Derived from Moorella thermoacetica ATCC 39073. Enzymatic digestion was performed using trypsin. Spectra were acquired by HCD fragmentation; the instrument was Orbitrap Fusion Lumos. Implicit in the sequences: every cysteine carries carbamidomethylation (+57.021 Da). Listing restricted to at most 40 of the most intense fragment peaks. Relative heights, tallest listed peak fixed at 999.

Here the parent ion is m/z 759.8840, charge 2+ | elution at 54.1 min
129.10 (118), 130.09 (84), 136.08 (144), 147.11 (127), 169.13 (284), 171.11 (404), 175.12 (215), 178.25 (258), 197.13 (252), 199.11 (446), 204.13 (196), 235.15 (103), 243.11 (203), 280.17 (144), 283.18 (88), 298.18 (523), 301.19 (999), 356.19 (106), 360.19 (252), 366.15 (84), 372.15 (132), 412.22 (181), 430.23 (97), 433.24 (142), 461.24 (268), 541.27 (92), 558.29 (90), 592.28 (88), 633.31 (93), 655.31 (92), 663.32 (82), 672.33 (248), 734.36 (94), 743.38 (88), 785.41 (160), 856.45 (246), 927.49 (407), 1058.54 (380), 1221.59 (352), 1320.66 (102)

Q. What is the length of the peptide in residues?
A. 14 amino acid residues.

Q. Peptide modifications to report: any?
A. No.

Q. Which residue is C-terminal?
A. It is lysine (K).

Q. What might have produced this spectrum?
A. TPVYMAAINQEPGK (almost certain, 99%)

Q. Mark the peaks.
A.
301.19 y3
298.18 b3
199.11 b2
927.49 y9
171.11 a2
1058.54 y10
1221.59 y11
169.13 int PV-CO
461.24 b4
197.13 int PV
360.19 int PVY
672.33 y6
856.45 y8
243.11 int NQ
204.13 y2
412.22 y4-H2O
785.41 y7
136.08 Y immonium
280.17 b3-H2O
433.24 a4
372.15 int NQE
147.11 y1
129.10 y1-H2O
356.19 int INQ
1320.66 y12
430.23 y4
734.36 b7
633.31 int PVYMAA
541.27 y5-NH3
655.31 y6-NH3
558.29 y5
592.28 b5
283.18 y3-H2O
366.15 int YMA
130.09 y1-NH3
663.32 b6

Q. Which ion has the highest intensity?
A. The signal at m/z 301.19 corresponds to y3, namely the last 3 residues (PGK), charge 1+.